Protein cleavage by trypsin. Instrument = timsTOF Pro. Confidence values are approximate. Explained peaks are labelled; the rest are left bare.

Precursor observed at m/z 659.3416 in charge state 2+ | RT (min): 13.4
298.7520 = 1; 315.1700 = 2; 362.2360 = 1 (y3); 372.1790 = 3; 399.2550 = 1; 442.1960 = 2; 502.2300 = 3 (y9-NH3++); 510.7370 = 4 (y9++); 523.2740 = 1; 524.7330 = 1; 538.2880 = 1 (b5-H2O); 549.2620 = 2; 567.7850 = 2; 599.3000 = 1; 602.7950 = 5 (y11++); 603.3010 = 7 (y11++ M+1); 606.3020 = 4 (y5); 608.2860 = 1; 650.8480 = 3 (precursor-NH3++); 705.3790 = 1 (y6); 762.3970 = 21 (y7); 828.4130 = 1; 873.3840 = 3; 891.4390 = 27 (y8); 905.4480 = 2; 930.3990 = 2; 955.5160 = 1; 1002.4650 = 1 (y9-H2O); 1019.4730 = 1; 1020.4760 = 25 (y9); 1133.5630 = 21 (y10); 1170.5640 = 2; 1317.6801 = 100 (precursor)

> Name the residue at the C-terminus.
Residue: lysine (K).

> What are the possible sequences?
LAIEEGVEDSKK
Confidence: 99%

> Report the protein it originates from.
Inositol hexakisphosphate and diphosphoinositol-pentakisphosphate kinase (PDIGIT_LOCUS13782, A0A9W4UTC1), residues 827 to 838.

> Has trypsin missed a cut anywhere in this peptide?
Yes: after K11 (1 in all).

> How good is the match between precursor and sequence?
The theoretical value, m/z 659.3485, yields a relative error of -10.4 ppm.